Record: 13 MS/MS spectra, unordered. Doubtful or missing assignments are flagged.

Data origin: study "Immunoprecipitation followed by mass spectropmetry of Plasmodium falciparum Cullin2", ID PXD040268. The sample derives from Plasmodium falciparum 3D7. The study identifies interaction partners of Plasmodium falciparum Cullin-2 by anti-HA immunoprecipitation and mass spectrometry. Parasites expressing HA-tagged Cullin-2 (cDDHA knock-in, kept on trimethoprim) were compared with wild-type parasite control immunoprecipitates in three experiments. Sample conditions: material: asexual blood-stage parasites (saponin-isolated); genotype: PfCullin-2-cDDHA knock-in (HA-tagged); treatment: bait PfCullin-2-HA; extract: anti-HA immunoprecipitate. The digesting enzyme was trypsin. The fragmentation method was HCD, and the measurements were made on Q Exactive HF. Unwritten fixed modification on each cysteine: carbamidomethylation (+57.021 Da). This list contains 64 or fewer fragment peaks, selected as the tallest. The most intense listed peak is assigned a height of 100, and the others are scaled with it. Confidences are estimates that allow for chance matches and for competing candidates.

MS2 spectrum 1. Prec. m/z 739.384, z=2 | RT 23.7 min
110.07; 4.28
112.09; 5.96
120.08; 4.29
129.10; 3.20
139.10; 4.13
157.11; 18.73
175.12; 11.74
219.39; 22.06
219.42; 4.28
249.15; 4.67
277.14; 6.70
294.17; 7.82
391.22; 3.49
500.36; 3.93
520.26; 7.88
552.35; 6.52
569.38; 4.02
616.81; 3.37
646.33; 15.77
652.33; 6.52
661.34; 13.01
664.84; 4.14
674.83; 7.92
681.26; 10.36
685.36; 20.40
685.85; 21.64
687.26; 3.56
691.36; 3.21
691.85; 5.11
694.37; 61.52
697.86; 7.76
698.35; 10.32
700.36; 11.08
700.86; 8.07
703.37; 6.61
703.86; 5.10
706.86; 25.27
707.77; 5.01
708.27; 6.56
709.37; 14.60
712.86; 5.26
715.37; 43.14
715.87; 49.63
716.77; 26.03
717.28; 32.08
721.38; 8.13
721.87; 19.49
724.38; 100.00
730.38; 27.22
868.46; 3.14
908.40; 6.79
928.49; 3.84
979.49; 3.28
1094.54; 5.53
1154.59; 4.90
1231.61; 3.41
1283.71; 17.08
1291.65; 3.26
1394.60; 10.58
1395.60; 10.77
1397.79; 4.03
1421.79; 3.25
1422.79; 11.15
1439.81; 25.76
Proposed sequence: RHPEYAVSVLLR with a calcium ion in place of two protons (+37.947 Da) (unlocalised)
Chance of being right: 40%
Matched peaks: 110.07 immonium H; 112.09 immonium R-NH3; 157.11 y1-H2O; 175.12 y1; 277.14 b2-NH3; 294.17 b2; 391.22 b3; 500.36 y4; 569.38 y5-H2O; 652.33 b11^2+; 661.34 y11^2+; 730.38 precursor-H2O^2+

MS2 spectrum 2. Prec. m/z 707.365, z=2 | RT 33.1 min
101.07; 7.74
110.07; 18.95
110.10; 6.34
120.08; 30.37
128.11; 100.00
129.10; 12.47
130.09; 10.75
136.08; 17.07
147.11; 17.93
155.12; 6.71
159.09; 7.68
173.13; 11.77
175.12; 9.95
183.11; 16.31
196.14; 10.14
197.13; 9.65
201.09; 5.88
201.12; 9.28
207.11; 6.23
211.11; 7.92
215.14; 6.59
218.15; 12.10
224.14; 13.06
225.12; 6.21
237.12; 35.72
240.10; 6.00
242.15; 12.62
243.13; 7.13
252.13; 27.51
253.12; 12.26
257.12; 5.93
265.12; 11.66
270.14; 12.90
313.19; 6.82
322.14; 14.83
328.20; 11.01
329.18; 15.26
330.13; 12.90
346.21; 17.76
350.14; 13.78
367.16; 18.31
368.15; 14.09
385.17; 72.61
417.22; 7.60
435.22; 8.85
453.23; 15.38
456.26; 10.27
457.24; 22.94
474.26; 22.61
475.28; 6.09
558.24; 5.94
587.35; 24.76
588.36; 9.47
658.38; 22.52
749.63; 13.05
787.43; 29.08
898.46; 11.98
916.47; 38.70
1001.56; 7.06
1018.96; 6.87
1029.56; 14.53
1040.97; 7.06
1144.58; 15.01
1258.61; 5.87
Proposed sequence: [Acetyl]-LNDLEEALQQAK
Chance of being right: 55%
Matched peaks: 101.07 immonium Q; 128.11 a1; 129.10 y1-H2O; 130.09 y1-NH3; 147.11 y1; 201.09 internal EA; 201.12 y2-NH3; 215.14 internal LE-CO; 218.15 y2; 225.12 internal LE-H2O; 242.15 a2; 243.13 internal LE; 252.13 b2-H2O; 253.12 b2-NH3; 257.12 internal QQ; 270.14 b2; 313.19 internal ALQ; 328.20 y3-H2O; 329.18 y3-NH3; 330.13 internal EEA; 346.21 y3; 367.16 b3-H2O; 368.15 b3-NH3; 385.17 b3; 456.26 y4-H2O; 457.24 y4-NH3; 474.26 y4; 587.35 y5; 787.43 y7; 898.46 y8-H2O; 916.47 y8; 1029.56 y9; 1144.58 y10

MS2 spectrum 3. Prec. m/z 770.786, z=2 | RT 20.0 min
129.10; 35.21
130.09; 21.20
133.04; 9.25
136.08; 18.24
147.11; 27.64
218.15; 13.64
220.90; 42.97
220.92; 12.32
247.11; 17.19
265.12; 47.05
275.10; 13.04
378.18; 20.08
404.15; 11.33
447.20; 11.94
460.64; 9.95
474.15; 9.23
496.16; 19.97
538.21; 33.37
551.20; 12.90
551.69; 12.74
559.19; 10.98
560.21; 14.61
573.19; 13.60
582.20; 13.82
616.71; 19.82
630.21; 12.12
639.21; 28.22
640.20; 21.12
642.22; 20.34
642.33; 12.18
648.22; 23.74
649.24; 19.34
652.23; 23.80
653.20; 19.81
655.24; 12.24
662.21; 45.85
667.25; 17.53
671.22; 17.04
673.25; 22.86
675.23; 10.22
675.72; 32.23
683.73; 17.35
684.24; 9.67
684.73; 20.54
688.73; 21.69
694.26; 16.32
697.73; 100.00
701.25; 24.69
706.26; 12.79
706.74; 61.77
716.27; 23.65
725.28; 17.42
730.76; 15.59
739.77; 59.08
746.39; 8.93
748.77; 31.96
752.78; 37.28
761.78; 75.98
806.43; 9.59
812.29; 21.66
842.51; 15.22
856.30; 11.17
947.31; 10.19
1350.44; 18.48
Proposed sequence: EYEATLEECCAK with a calcium ion in place of two protons (+37.947 Da); the site is not settled
Chance of being right: 90%
Matched peaks: 129.10 y1-H2O; 130.09 y1-NH3; 133.04 immonium C(cam); 136.08 immonium Y; 147.11 y1; 218.15 y2; 265.12 a2; 275.10 b2-H2O; 378.18 y3; 538.21 y4; 649.24 y5-H2O; 667.25 y5; 706.26 y11^2+; 761.78 precursor-H2O^2+; 856.30 b7-H2O

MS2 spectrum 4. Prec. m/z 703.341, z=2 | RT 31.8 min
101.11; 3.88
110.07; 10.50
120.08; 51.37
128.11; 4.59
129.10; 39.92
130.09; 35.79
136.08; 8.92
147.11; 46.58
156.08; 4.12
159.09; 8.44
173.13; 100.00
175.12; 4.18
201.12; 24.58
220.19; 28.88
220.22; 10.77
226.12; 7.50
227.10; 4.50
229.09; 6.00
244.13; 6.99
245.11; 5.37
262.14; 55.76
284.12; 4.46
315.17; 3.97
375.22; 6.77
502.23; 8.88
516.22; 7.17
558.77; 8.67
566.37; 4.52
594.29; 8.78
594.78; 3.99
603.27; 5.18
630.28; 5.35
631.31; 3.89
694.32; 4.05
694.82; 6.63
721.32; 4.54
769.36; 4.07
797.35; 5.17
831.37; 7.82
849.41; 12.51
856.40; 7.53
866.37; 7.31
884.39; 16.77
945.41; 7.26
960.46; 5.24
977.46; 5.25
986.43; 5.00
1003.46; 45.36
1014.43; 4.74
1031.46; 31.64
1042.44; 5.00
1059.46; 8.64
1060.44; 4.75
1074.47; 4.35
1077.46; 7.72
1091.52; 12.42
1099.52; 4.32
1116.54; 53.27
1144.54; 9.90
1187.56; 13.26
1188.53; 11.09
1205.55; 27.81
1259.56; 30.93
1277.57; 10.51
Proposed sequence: no reliable match

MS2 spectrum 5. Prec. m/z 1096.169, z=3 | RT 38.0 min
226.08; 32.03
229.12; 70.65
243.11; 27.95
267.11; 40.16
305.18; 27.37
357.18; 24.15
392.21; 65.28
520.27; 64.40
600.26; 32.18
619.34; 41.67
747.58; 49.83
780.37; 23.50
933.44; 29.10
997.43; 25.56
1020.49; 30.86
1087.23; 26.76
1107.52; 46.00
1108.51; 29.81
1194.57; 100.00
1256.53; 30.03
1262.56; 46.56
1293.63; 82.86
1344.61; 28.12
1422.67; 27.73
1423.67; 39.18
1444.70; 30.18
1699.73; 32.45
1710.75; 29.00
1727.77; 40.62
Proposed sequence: DIENQYETQITQIEHEVSSSGQEVQSSAK plus a sodium ion in place of a proton (+21.982 Da), site not determined
Chance of being right: 40%
Matched peaks: 229.12 b2; 243.11 internal NQ; 267.11 internal HE; 305.18 y3; 392.21 y4; 520.27 y5; 600.26 b5; 619.34 y6; 780.37 y15^2+; 997.43 b16^2+; 1020.49 y10; 1107.52 y11; 1194.57 y12; 1293.63 y13; 1422.67 y14; 1423.67 y14 13C; 1710.75 y16; 1727.77 b14

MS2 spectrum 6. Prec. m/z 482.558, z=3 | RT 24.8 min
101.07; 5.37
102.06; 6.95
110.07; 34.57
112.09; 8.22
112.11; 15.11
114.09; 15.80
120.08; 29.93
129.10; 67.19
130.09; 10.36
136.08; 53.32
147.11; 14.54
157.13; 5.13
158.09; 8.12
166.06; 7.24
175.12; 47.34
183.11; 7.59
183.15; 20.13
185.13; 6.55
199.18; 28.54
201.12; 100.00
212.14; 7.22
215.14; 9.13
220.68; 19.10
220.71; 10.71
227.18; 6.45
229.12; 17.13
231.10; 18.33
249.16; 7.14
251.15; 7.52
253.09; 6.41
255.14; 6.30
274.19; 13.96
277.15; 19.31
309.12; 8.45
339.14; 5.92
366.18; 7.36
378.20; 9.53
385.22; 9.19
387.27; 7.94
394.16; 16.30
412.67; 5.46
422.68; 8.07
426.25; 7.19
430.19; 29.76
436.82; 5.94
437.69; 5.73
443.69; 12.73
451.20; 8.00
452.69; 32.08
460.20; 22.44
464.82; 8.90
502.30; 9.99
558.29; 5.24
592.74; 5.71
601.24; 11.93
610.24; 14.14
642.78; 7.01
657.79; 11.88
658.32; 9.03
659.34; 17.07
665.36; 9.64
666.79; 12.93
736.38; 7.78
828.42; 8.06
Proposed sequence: ILAEDGYSGVEVR with a calcium ion in place of two protons (+37.947 Da) (unlocalised)
Chance of being right: 40%
Matched peaks: 102.06 immonium E; 112.09 immonium R-NH3; 136.08 immonium Y; 158.09 y1-NH3; 175.12 y1; 199.18 a2; 227.18 b2; 274.19 y2; 385.22 y3-H2O; 502.30 y4; 601.24 y11-H2O^2+; 610.24 y11^2+; 657.79 y12-H2O^2+; 666.79 y12^2+

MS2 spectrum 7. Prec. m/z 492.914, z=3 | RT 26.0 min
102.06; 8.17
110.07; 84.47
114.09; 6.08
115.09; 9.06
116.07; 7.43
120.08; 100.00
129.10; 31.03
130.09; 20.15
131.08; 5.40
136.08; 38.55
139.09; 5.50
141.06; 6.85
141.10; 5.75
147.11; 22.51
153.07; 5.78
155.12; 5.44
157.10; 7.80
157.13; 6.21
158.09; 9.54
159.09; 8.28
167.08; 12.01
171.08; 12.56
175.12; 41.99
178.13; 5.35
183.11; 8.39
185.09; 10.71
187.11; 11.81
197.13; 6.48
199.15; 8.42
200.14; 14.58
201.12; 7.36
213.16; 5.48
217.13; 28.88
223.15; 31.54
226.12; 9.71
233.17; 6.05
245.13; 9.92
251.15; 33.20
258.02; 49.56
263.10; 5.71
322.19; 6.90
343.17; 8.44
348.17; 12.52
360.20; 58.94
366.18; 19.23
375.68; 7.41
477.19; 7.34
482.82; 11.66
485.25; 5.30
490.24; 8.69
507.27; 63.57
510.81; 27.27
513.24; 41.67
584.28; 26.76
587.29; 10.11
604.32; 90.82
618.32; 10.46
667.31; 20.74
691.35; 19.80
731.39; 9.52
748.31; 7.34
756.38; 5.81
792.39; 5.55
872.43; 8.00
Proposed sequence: HIDFATTSPFGGAR
Chance of being right: 99%
Matched peaks: 110.07 immonium H; 120.08 immonium F; 157.10 internal SP-CO; 158.09 y1-NH3; 167.08 internal SP-H2O; 175.12 y1; 185.09 internal SP; 217.13 internal PF-CO; 223.15 a2; 245.13 internal PF; 251.15 b2; 263.10 internal DF; 343.17 b6^2+; 348.17 b3-H2O; 360.20 y4; 366.18 b3; 485.25 a4; 490.24 y5-NH3; 507.27 y5; 513.24 b4; 584.28 b5; 587.29 y6-NH3; 604.32 y6; 667.31 b6-H2O; 691.35 y7; 792.39 y8

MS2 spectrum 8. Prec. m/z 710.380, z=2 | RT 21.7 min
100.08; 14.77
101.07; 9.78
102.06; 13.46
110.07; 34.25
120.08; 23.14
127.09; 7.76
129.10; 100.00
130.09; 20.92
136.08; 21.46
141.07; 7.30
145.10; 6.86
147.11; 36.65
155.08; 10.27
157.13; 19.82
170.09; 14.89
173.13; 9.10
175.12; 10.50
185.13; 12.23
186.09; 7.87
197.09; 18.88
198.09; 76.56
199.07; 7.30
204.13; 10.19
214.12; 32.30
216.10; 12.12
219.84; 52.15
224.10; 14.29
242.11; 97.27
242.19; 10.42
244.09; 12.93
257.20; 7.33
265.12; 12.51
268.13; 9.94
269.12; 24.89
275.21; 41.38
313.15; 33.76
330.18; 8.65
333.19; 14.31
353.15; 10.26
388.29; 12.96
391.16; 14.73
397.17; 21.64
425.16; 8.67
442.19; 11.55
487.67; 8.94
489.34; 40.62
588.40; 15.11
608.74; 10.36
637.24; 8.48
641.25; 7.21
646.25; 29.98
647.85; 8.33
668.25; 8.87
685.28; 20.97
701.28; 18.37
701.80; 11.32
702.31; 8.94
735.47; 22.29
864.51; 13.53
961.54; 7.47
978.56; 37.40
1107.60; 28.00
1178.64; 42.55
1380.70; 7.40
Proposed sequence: [Delta:H(2)C(2)]-TNAENEFVTIKK
Chance of being right: 80%
Matched peaks: 100.08 a1; 102.06 immonium E; 120.08 immonium F; 129.10 y1-H2O; 130.09 y1-NH3; 147.11 y1; 186.09 internal NA; 214.12 a2; 216.10 internal EN-CO; 224.10 b2-H2O; 242.11 b2; 242.19 internal IK; 244.09 internal EN; 257.20 y2-H2O; 275.21 y2; 313.15 b3; 388.29 y3; 425.16 b4-NH3; 442.19 b4; 489.34 y4; 588.40 y5; 668.25 b6-NH3; 685.28 b6; 735.47 y6; 864.51 y7; 961.54 y8-NH3; 978.56 y8; 1107.60 y9; 1178.64 y10

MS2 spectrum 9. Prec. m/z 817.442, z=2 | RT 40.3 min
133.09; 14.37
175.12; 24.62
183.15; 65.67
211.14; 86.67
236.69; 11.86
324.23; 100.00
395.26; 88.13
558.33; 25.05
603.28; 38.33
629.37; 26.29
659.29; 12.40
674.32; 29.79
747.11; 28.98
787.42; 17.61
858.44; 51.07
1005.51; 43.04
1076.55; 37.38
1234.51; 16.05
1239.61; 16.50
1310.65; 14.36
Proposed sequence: [Delta:H(2)C(2)]-ALLAYAFALAGNQER
Chance of being right: 90%
Matched peaks: 175.12 y1; 183.15 a2; 211.14 b2; 324.23 b3; 395.26 b4; 558.33 b5; 603.28 y5; 629.37 b6; 674.32 y6; 787.42 y7; 858.44 y8; 1005.51 y9; 1076.55 y10; 1239.61 y11; 1310.65 y12

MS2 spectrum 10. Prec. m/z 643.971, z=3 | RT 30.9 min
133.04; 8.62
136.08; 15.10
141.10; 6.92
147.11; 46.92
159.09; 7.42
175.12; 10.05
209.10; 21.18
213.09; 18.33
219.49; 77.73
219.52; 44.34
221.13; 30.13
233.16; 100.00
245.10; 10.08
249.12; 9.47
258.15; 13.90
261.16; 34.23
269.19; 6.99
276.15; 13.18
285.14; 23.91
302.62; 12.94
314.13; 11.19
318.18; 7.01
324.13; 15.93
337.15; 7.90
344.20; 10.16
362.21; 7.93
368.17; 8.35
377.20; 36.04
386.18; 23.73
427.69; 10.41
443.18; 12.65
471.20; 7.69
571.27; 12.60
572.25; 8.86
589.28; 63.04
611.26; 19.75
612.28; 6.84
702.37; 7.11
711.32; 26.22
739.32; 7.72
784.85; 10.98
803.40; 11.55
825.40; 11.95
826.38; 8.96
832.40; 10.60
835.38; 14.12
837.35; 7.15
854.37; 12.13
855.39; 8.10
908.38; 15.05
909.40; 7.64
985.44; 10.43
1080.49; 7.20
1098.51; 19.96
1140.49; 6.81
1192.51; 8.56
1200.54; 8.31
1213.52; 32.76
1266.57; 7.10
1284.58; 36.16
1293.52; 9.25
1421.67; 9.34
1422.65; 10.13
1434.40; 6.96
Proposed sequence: LFTFHADICTLPDTEK + a sodium ion in place of a proton (+21.982 Da) (site open)
Chance of being right: 90%
Matched peaks: 133.04 immonium C(cam); 147.11 y1; 209.10 internal HA; 213.09 internal PD; 221.13 internal FT-CO; 233.16 a2; 249.12 internal FT; 258.15 y2-H2O; 261.16 b2; 276.15 y2; 285.14 internal FH; 314.13 internal PDT; 344.20 b3-H2O; 362.21 b3; 368.17 internal TFH-H2O; 377.20 y3; 386.18 internal TFH; 427.69 b7^2+; 443.18 internal PDTE; 571.27 y5-H2O; 572.25 y5-NH3; 589.28 y5; 702.37 y6; 711.32 y12^2+; 784.85 y13^2+; 803.40 y7; 826.38 y14-H2O^2+; 835.38 y14^2+; 854.37 b7; 1213.52 y10; 1266.57 y11-H2O; 1284.58 y11

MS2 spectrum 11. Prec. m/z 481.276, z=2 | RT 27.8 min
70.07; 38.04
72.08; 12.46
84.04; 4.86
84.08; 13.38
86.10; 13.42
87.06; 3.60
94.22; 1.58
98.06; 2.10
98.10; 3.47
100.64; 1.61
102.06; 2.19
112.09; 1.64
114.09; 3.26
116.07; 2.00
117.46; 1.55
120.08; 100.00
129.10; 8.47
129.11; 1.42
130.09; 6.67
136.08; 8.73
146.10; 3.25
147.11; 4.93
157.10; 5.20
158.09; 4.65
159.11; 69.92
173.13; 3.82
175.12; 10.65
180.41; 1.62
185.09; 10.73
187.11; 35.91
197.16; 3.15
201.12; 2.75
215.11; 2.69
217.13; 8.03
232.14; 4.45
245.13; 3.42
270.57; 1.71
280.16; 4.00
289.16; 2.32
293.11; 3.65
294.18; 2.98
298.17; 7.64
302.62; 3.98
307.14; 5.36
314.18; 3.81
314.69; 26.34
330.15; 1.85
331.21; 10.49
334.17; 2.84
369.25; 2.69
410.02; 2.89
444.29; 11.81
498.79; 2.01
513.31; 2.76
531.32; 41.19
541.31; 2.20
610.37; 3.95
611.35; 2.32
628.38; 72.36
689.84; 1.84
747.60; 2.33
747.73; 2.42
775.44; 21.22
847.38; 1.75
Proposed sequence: SVFPSIVGR
Chance of being right: 99%
Matched peaks: 70.07 immonium P; 72.08 immonium V; 86.10 immonium L/I; 112.09 immonium R-NH3; 120.08 immonium F; 129.10 internal VG-CO; 129.11 immonium R; 157.10 internal VG; 158.09 y1-NH3; 159.11 a2; 173.13 internal SI-CO; 175.12 y1; 185.09 internal PS; 187.11 b2; 201.12 internal SI; 215.11 y2-NH3; 217.13 internal FP-CO; 232.14 y2; 245.13 internal FP; 280.16 internal PSI-H2O; 298.17 internal PSI; 314.18 y3-NH3; 314.69 y6^2+; 331.21 y3; 334.17 b3; 444.29 y4; 513.31 y5-H2O; 531.32 y5; 610.37 y6-H2O; 611.35 y6-NH3; 628.38 y6; 775.44 y7

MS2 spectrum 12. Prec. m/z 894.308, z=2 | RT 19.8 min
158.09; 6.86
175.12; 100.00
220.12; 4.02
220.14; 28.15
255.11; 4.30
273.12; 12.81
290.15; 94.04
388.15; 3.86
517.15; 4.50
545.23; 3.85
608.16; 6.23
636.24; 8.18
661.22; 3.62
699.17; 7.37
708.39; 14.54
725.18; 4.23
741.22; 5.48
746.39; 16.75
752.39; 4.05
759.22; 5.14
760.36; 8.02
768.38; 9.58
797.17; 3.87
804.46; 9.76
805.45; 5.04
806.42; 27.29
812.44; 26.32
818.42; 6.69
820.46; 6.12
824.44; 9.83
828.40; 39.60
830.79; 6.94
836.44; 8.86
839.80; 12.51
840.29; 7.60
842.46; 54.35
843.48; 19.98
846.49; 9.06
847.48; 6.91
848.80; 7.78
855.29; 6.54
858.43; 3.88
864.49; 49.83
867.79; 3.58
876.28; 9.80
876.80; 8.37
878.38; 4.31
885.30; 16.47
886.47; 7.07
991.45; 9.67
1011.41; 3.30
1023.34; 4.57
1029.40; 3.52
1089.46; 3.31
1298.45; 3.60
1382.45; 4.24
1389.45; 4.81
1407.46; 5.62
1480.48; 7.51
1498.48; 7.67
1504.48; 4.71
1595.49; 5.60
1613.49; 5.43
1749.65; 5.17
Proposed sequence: ECCHGDLLECADDR with a calcium ion in place of two protons (+37.947 Da); the site is not settled
Chance of being right: 40%
Matched peaks: 158.09 y1-NH3; 175.12 y1; 273.12 y2-NH3; 290.15 y2; 388.15 y3-NH3; 545.23 y9-NH3^2+; 636.24 y5; 797.17 b6; 878.38 y7; 885.30 precursor-H2O^2+; 991.45 y8; 1023.34 b8; 1089.46 y9-NH3; 1480.48 b12-H2O; 1498.48 b12; 1595.49 b13-H2O

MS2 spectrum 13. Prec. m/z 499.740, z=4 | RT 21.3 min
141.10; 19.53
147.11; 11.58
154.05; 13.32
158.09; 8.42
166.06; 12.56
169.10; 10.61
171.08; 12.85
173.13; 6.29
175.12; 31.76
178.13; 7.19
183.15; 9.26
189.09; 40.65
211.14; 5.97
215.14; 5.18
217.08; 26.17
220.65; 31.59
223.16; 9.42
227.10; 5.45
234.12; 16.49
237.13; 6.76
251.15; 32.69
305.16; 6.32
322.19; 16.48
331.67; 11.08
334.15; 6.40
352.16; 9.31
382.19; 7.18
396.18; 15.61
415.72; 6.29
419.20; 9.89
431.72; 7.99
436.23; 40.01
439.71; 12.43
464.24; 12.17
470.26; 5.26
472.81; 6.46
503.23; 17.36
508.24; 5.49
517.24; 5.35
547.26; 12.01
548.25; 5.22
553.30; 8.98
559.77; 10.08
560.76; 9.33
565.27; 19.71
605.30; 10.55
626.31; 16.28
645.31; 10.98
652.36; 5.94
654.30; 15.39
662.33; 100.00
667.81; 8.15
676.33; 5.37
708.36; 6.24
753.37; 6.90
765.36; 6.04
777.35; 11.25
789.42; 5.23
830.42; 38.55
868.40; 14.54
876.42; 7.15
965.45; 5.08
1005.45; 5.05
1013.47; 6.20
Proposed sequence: SELHCDKLHVDPENFR
Chance of being right: 99%
Matched peaks: 158.09 y1-NH3; 175.12 y1; 189.09 a2; 217.08 b2; 223.16 internal LH-CO; 227.10 internal PE; 237.13 internal HV; 251.15 internal LH; 305.16 y2-NH3; 322.19 y2; 331.67 y5^2+; 352.16 internal HVD; 419.20 y3-NH3; 436.23 y3; 547.26 y4-H2O; 560.76 b9^2+; 565.27 y4; 662.33 y5; 667.81 b11^2+; 765.36 y12^2+; 777.35 y6; 876.42 y7; 965.45 b8-H2O; 1013.47 y8